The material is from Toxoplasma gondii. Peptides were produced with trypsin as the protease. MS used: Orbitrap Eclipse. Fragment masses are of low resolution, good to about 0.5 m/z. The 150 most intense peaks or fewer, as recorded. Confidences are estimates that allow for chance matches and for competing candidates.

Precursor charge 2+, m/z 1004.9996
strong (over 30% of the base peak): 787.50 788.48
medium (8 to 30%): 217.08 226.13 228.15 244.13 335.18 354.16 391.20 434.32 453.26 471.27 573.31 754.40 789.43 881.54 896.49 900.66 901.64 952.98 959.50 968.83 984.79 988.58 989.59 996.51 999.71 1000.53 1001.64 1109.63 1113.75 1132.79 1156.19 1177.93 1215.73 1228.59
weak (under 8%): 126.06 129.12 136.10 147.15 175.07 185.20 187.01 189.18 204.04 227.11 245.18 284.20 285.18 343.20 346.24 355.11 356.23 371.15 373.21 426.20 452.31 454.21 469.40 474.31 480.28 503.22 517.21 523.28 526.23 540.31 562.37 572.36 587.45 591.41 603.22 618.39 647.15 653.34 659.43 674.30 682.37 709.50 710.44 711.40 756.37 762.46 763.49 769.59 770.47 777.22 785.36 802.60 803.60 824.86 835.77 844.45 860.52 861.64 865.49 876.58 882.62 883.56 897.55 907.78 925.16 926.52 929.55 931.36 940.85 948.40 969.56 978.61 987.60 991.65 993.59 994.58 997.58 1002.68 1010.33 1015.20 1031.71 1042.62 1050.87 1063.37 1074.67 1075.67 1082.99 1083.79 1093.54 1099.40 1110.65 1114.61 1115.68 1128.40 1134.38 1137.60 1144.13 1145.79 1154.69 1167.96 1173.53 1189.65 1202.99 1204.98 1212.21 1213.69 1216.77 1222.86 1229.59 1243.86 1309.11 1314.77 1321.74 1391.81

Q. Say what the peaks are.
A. 147.15 [y1] | 335.18 [y3] | 434.32 [y4] | 562.37 [y5] | 787.50 [y7] | 900.66 [y8] | 999.71 [y9] | 1113.75 [y10] | 1391.81 [y12] | 129.12 [b2] | 228.15 [b3] | 471.27 [b5] | 618.39 [b6] | 896.49 [b8] | 1109.63 [b10] | 883.56 [y8-NH3] | 453.26 [b5-H2O] | 993.59 [b9-NH3] | 136.10 [immonium Y] | 788.48 [y7 M+1] | 897.55 [b8 M+1] | 901.64 [y8 M+1] | 1110.65 [b10 M+1] | 1114.61 [y10 M+1]

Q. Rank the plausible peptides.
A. AGVQDFYDNVIPQQVSTK
ID confidence: 99%

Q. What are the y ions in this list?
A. y1, y3, y4, y5, y7, y8, y9, y10 and y12.

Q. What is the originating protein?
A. EF hand domain-containing protein (TGME49_216620, A0A125YJZ8), residues 2679 to 2696.

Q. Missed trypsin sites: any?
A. Missed sites: 0.